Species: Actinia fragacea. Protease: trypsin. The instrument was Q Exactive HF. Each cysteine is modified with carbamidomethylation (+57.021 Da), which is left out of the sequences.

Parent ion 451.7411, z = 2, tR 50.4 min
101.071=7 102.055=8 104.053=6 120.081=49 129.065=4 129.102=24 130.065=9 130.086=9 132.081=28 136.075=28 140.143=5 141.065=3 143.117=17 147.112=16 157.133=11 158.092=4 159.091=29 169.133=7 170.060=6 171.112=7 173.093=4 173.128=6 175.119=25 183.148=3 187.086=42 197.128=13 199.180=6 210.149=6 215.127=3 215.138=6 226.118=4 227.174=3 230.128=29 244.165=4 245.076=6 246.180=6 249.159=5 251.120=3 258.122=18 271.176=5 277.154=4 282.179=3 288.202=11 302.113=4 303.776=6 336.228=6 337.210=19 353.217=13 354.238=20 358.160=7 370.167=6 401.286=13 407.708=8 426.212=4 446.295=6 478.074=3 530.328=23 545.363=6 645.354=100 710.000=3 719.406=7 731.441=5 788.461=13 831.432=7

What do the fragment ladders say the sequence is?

The precursor has m/z 451.7411 and charge 2+, which gives a neutral mass of 901.468 Da.

In the y series, reading runs from the C-terminus and begins at water plus a proton (19.018):
y1 175.119: +156.101 = R
y2 288.202: +113.083 = L/I
y3 401.286: +113.084 = L/I
y4 530.328: +129.042 = E
y5 645.354: +115.026 = D
y6 831.432: +186.078 = W
Spacing between the final y ion and MH+: 71.04 = A

The matched peptide is AWDEILR, calculated mass 901.466 Da. Note that the steps do not separate L from I.

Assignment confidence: high, 99%
Marked peaks:
102.055  imm. E
158.092  y1-NH3
159.091  imm. W
175.119  y1
230.128  a2
258.122  b2
271.176  y2-NH3
288.202  y2
358.160  internal DEI
401.286  y3
407.708  y6-NH3^2
530.328  y4
645.354  y5
831.432  y6